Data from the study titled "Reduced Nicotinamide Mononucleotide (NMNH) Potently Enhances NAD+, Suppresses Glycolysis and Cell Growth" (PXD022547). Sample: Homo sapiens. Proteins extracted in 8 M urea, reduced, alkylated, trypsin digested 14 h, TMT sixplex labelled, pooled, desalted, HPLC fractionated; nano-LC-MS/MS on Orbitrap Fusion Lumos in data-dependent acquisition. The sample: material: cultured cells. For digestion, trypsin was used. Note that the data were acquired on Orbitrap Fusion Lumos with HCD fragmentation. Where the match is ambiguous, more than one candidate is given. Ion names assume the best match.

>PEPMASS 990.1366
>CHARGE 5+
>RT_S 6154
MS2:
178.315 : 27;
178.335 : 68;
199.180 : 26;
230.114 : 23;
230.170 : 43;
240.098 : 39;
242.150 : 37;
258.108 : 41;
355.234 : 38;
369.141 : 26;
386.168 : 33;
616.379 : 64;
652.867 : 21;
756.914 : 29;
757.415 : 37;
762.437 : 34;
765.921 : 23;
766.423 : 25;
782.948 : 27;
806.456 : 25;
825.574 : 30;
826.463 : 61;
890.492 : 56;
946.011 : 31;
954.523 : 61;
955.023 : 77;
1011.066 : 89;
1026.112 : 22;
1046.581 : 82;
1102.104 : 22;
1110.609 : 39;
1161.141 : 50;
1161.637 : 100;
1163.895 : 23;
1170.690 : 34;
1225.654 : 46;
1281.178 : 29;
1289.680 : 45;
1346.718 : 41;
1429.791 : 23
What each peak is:
199.18,a2
230.11,internal QT
230.17,intact tag
240.10,internal QE-H2O
242.15,internal LQ
258.11,internal QE
355.23,b3
386.17,internal QQE
616.38,y5
652.87,y9^2
756.91,b11-H2O^2
757.42,b11-NH3^2
765.92,b11^2
766.42,b11^2 13C
782.95,y11^2
806.46,b12-H2O^2
825.57,b5
826.46,y12^2
890.49,y13^2
946.01,y14-NH3^2
954.52,y14^2
955.02,y14^2 13C
1011.07,y15^2
1046.58,y16^2
1102.10,y17-NH3^2
1110.61,y17^2
1161.14,y18^2
1161.64,y18^2 13C
1170.69,b8
1225.65,y19^2
1281.18,y20-NH3^2
1289.68,y20^2
1429.79,b10
Top hit: LLQLK[+229.1629]SEEMQTVQQEQLLQETQALQQSFLSEK[+229.1629]DSLLQR, probability 90%
Chemical formula: C209[13C]8H363N55[15N]2O71S
Calculated monoisotopic mass: 4945.6476 Da
Precursor error: -0.2 ppm
Explained intensity: 85%
Bonds covered: 17 of 37
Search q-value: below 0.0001
Source protein: Plectin (PLEC, Q15149)
Measured neutral mass: 4945.647 Da